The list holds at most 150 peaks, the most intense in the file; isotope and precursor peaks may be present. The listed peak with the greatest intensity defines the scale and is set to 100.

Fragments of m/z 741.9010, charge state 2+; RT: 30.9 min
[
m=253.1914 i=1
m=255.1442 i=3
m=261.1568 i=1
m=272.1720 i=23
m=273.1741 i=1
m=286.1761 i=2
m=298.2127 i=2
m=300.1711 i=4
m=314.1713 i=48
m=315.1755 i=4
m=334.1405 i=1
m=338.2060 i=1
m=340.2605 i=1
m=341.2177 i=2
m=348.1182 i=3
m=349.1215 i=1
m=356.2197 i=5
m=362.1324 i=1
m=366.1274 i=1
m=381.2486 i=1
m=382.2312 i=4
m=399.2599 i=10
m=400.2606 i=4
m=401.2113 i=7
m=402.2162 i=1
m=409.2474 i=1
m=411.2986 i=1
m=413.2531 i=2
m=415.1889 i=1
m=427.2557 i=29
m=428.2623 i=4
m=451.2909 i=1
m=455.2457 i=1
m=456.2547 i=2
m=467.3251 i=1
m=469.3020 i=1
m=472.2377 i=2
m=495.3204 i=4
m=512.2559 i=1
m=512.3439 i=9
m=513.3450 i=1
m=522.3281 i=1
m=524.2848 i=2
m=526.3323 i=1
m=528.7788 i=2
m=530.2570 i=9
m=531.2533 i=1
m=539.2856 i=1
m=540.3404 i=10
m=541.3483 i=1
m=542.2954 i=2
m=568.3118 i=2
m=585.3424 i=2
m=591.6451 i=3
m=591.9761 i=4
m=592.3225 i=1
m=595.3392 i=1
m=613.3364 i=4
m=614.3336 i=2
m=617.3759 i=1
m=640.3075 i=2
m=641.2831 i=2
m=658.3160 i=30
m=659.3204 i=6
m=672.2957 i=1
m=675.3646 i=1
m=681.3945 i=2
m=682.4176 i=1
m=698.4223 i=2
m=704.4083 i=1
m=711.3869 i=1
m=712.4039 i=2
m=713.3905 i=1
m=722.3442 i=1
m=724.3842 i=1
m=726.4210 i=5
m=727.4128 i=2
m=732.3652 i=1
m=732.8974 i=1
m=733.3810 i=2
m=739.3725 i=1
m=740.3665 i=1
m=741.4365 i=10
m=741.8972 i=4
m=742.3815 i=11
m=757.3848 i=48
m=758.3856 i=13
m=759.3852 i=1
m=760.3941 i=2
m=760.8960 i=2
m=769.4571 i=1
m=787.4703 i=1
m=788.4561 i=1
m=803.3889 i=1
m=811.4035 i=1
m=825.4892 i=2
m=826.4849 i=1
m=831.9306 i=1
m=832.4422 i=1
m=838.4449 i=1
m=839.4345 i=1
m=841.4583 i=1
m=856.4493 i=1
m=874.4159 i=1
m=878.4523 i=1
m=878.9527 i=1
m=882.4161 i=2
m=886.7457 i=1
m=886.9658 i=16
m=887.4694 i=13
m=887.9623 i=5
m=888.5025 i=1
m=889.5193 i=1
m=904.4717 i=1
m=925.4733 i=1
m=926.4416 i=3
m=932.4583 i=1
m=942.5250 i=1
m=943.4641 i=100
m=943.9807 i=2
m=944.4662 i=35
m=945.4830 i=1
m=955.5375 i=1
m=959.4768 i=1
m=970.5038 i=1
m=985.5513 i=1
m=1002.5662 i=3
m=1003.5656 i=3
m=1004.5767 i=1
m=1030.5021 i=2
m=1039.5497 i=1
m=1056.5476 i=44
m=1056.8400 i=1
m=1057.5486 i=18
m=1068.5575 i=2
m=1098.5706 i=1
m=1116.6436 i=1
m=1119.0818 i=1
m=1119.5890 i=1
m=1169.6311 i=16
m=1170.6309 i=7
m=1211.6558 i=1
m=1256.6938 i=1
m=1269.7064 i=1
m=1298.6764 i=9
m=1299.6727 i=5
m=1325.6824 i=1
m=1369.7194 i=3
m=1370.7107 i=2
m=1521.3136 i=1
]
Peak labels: 255.1442 -> y2-17 | 272.1720 -> y2 | 273.1741 -> y2 M+1 | 286.1761 -> a3 | 300.1711 -> internal LW | 314.1713 -> b3 | 315.1755 -> b3 M+1 | 338.2060 -> internal ELL-18 | 356.2197 -> internal ELL | 399.2599 -> a4 | 400.2606 -> a4 M+1 | 401.2113 -> y3 | 402.2162 -> y3 M+1 | 409.2474 -> b4-18 | 413.2531 -> internal LLW | 427.2557 -> b4 | 428.2623 -> b4 M+1 | 472.2377 -> y7(2+) | 512.3439 -> a5 | 513.3450 -> a5 M+1 | 522.3281 -> b5-18 | 528.7788 -> y8(2+) | 530.2570 -> y4 | 540.3404 -> b5 | 541.3483 -> b5 M+1 | 542.2954 -> internal ELLW | 640.3075 -> y5-18 | 641.2831 -> y5-17 | 658.3160 -> y5 | 659.3204 -> y5 M+1 | 698.4223 -> a6 | 726.4210 -> b6 | 732.8974 -> p-18(2+) | 739.3725 -> y6-18 | 741.8972 -> p(2+) | 757.3848 -> y6 | 758.3856 -> y6 M+1 | 759.3852 -> y6 M+2 | 825.4892 -> b7 | 926.4416 -> y7-17 | 943.4641 -> y7 | 944.4662 -> y7 M+1 | 1056.5476 -> y8 | 1057.5486 -> y8 M+1 | 1169.6311 -> y9 | 1170.6309 -> y9 M+1 | 1298.6764 -> y10 | 1299.6727 -> y10 M+1 | 1369.7194 -> y11
Possible identities:
#1 LAELLWVQEEPR (99%)
Molecular formula: C68H107N17O20; Calculated mass: 1481.7878 Da; Error: -0.3 ppm

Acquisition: Source organism: Myxococcus xanthus DK 1622. The sample: strain: DK1622 background; material: cells. Digestion protease: trypsin. Instrument and fragmentation method: Orbitrap Exploris 480, HCD.